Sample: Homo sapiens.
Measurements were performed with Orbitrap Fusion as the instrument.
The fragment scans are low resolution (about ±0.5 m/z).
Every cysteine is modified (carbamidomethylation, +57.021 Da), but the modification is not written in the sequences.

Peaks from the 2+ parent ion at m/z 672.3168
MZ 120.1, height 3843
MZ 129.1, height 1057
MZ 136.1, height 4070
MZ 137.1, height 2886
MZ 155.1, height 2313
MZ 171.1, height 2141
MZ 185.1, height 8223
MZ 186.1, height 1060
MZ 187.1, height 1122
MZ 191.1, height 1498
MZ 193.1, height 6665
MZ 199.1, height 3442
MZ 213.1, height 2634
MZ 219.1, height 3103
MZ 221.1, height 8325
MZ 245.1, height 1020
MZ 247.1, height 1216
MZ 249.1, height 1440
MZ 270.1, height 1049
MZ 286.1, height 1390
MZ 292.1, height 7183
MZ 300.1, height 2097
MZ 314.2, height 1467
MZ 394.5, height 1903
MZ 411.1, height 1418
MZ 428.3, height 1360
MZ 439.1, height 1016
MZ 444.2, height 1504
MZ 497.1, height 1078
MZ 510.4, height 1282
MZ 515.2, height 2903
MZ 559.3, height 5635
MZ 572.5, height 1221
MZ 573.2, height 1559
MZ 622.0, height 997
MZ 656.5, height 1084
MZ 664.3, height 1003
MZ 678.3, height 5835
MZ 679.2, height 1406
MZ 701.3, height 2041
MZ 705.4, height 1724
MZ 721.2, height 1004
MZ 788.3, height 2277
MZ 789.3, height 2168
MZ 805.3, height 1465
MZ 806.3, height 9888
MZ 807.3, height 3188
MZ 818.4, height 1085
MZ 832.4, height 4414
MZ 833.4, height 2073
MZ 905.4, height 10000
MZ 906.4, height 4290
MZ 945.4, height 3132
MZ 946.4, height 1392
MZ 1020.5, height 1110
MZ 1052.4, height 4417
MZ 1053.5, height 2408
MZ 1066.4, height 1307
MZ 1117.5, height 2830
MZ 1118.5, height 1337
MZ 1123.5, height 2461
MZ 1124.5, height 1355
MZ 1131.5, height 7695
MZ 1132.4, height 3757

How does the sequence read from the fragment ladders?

The precursor ion (m/z 672.3168, charge 2+) has a neutral mass of 1342.619 Da.

y series, C-terminal end first, starting from the mass of water plus a proton (19.018):
y? 185.1: +166.1 = an unread stretch
y? 314.2: +129.1 = E
y? 428.3: +114.1 = N
y? 515.2: +86.9 = S
y? 678.3: +163.1 = Y
y? 806.3: +128.0 = K/Q
y? 905.4: +99.1 = V
y? 1052.4: +147.0 = F
y? 1123.5: +71.1 = A
Taking the last y ion from MH+ leaves 220.1 = a gap consistent with G + Y

b series read N-terminus first; origin at a proton (1.007):
b2 221.1: +220.1 = a gap consistent with G + Y
b3 292.1: +71.0 = A
b4 439.1: +147.0 = F

What the steps support is [220.1]AFV(K/Q)YSNE[166.1]; they leave the rest open.

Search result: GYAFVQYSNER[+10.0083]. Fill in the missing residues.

- GY: calculated 220.085, observed 220.1
- R[+10.0083]: calculated 166.109, observed 166.1
Calculated mass 1342.618 Da; observed 1342.619 Da.

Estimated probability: 99%
Assignments: y7 (905.4); y6 (806.3); b2 (221.1); y1 (185.1); b3 (292.1); a2 (193.1); y5 (678.3); y8 (1052.4); y7 isotope (906.4); immonium Y (136.1); immonium F (120.1); y6 isotope (807.3); y4 (515.2); y9 (1123.5); y8 isotope (1053.5); y6-H2O (788.3); y2 (314.2); a4 or y3-NH3 (411.1); y5 isotope (679.2); y3 (428.3); y9 isotope (1124.5); b4 (439.1)